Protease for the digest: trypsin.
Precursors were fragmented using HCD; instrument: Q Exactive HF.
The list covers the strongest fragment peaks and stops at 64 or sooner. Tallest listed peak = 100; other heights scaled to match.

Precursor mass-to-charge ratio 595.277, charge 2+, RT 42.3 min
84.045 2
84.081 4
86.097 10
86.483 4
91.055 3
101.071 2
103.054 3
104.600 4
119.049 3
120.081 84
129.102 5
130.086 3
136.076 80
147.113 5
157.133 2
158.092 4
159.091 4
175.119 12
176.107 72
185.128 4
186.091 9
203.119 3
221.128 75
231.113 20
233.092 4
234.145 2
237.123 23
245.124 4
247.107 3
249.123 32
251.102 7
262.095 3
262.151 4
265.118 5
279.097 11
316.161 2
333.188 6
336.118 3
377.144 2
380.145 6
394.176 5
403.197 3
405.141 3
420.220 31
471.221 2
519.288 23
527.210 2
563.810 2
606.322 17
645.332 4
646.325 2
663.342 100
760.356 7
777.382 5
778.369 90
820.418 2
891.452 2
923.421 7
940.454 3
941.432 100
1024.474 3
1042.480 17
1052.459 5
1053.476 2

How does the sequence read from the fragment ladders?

For the precursor at m/z 595.277 in charge state 2+, the neutral mass is 1188.539 Da.

y series, C-terminal end first, starting from the mass of water plus a proton (19.018):
y1 175.119: +156.101 = R
y2 262.151: +87.032 = S
y3 333.188: +71.037 = A
y4 420.220: +87.032 = S
y5 519.288: +99.068 = V
y6 606.322: +87.034 = S
y7 663.342: +57.020 = G
y8 778.369: +115.027 = perhaps D
y9 941.432: +163.063 = Y
y10 1042.480: +101.048 = T
MH+ minus the last y ion: 147.07 = F

b ions: N-terminus first, starting mass one proton (1.007):
b2 249.123: +248.116 = a gap that could be F + T
b4 527.210: +278.087 = a gap that could be D + Y, or M + M(+15.99)

Putting the steps together: FTY[gap 115.027]GSVSASR. This is not a full sequence.

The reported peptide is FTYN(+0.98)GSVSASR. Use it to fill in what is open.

115.027: N(+0.98), 115.027 by calculation
The peptide's calculated mass is 1188.541 Da.

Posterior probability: 99%
Fragment ions:
- 120.081: Imm-F
- 136.076: Imm-Y
- 158.092: y1-NH3+
- 175.119: y1+
- 221.128: a2+
- 231.113: b2-H2O+
- 237.123: int TY-CO
- 245.124: y2-NH3+
- 247.107: int TY-H2O
- 249.123: b2+
- 251.102: int YN(+0.98)-CO
- 262.151: y2+
- 265.118: int TY
- 279.097: int YN(+0.98)
- 316.161: y3-NH3+
- 333.188: y3+
- 336.118: int YN(+0.98)G
- 380.145: int TYN(+0.98)
- 394.176: b3-H2O+
- 403.197: y4-NH3+
- 420.220: y4+
- 471.221: y9++
- 519.288: y5+
- 527.210: b4+
- 606.322: y6+
- 645.332: y7-H2O+
- 663.342: y7+
- 760.356: y8-H2O+
- 778.369: y8+
- 923.421: y9-H2O+
- 941.432: y9+
- 1024.474: y10-H2O+
- 1042.480: y10+